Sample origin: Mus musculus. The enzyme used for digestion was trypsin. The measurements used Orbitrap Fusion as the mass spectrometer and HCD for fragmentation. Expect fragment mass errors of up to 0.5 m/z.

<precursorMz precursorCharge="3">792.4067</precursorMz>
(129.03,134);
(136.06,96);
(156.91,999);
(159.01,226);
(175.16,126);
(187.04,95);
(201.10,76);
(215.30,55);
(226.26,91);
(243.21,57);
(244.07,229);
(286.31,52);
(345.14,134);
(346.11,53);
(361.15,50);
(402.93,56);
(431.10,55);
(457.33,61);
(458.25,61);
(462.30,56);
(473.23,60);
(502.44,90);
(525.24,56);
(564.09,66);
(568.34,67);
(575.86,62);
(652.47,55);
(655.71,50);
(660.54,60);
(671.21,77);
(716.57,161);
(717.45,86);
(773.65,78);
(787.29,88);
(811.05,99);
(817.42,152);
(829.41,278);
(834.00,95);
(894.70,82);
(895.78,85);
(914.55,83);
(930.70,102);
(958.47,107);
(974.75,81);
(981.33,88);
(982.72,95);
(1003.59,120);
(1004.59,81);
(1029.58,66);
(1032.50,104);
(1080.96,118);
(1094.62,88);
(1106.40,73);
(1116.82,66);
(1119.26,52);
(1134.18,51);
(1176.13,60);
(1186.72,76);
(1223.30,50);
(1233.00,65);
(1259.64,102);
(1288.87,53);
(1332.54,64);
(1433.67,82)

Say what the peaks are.
y2 = 244.07, y3 = 345.14, y4 = 458.25, y6 = 716.57, y7 = 829.41, y9 = 1029.58, y11 = 1259.64, b7 = 817.42, b8 = 1003.59, b8²⁺ = 502.44, b9 = 1116.82, b12 = 1433.67, b15²⁺ = 894.70, y1-H2O = 129.03, y2-H2O = 226.26, immonium W = 159.01, b8+i = 1004.59

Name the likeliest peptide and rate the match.
KIIDSMEWLDDSIIEEITPK
Est. probability: 99%